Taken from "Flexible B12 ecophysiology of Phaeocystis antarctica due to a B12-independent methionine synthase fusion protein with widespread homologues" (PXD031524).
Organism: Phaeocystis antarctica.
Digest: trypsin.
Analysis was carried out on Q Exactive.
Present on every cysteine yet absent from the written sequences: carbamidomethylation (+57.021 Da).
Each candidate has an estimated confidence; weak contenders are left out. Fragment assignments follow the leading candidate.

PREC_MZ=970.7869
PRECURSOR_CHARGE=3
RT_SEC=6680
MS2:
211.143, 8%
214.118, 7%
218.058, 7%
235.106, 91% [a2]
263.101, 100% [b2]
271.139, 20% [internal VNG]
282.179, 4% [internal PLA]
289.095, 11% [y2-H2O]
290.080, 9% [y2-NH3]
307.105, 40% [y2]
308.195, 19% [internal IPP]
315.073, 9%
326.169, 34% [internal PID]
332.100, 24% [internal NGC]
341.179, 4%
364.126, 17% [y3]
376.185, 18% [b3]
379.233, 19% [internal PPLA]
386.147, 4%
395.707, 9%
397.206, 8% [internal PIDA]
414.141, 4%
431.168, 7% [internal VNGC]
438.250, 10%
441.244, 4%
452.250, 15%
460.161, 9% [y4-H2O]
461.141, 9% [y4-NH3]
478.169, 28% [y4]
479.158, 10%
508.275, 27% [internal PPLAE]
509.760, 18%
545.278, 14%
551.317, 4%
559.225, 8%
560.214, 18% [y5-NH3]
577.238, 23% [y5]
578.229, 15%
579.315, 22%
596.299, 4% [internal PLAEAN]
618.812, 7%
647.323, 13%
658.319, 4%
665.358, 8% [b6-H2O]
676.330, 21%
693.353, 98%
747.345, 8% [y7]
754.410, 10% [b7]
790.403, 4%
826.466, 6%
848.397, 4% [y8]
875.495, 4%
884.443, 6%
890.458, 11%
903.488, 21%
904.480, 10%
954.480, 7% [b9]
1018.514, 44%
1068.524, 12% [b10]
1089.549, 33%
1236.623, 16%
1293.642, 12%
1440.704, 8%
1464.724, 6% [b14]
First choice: DFIPPLAEANPIDAFGFCSTGIVNGCQ
Probability: 90%
PTMs: only the fixed ones
Error: +0.8 ppm
Bonds covered: 12 of 26
From protein: Uncharacterized protein (PANT1444_LOCUS13076, A0A7S0EXK0)
Protein positions: 214-240
Taxon: Phaeocystis antarctica
Measured neutral mass: 2909.339 Da
Order taken from the database: D1-F2, P4-A7, E8-A9, P11-A14, F15-S19, G21-I22, C26-Q27